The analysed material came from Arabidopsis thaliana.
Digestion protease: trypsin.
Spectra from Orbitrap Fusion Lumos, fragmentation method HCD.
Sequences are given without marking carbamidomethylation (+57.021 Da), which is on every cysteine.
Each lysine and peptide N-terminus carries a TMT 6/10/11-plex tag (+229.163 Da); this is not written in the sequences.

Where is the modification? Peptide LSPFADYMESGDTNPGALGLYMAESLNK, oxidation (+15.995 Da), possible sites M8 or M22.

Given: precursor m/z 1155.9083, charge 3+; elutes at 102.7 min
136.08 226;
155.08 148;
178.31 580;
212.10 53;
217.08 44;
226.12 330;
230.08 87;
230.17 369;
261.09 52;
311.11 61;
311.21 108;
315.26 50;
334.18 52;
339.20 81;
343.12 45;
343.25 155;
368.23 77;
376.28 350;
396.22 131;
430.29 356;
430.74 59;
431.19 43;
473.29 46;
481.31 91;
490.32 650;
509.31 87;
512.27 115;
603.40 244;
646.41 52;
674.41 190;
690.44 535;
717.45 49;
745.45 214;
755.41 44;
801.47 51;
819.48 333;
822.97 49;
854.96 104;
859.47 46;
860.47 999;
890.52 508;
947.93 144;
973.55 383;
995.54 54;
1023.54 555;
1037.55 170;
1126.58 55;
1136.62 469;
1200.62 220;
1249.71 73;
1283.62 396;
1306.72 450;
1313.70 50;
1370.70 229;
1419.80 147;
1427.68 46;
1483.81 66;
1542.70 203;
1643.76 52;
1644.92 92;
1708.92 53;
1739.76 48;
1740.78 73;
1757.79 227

It is on M22, making the peptide LSPFADYMESGDTNPGALGLYM[Oxidation]AESLNK. When tested against y8+ at 1200.62, b9+ at 1283.62 and b14+ at 1757.79, the placement at M22 holds and the placement at M8 does not.

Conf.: 99%
Assignments: {"immonium Y": 136.08, "internal-PG": 155.08, "internal-NP": 212.10, "internal-ES": 217.08, "internal-PGA": 226.12, "tag ion": 230.17, "internal-ME": 261.09, "internal-YM[Oxidation]": 311.11, "a1+": 315.26, "internal-GLY": 334.18, "internal-PGAL": 339.20, "b1+": 343.25, "y1+": 376.28, "internal-PGALG": 396.22, "b2+": 430.29, "internal-PFAD": 431.19, "y2-NH3+": 473.29, "y2+": 490.32, "internal-PGALGL": 509.31, "y3+": 603.40, "a4+": 646.41, "b4+": 674.41, "y4+": 690.44, "a5+": 717.45, "b5+": 745.45, "y5-H2O+": 801.47, "y5+": 819.48, "y14-CH4SO++": 822.97, "y14++": 854.96, "b6+": 860.47, "y6+": 890.52, "y7-CH4SO+": 973.55, "a7+": 995.54, "b7+": 1023.54, "y7+": 1037.55, "y8-CH4SO+": 1136.62, "y8+": 1200.62, "y9-CH4SO+": 1249.71, "b9+": 1283.62, "y10-CH4SO+": 1306.72, "y9+": 1313.70, "y11-CH4SO+": 1419.80, "b11+": 1427.68, "y11+": 1483.81, "b12+": 1542.70, "b13+": 1643.76, "y14-CH4SO+": 1644.92, "y14+": 1708.92, "b14-NH3+": 1740.78, "b14+": 1757.79}